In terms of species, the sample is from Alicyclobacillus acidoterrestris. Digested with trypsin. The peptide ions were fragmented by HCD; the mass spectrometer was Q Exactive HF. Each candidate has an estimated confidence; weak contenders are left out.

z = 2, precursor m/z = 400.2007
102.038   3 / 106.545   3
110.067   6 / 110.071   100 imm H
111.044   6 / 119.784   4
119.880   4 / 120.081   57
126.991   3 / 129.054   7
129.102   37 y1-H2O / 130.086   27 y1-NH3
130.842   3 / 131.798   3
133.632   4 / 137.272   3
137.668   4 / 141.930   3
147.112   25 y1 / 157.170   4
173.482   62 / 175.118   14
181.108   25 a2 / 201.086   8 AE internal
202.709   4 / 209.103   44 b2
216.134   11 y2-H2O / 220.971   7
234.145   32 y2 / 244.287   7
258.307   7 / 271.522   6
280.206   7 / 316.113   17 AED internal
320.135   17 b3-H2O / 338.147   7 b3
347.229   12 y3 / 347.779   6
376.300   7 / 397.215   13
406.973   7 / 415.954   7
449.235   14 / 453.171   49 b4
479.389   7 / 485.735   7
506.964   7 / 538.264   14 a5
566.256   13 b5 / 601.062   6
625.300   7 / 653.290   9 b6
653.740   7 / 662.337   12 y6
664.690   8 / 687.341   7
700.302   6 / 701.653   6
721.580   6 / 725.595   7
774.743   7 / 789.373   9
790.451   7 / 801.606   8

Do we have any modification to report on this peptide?
No modifications to list.

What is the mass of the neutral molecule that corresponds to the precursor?
798.387 Da, obtained as 2 × (m/z − 1.00728).

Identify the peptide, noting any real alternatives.
- HAEDLSK - 0.99

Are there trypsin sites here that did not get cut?
No, none.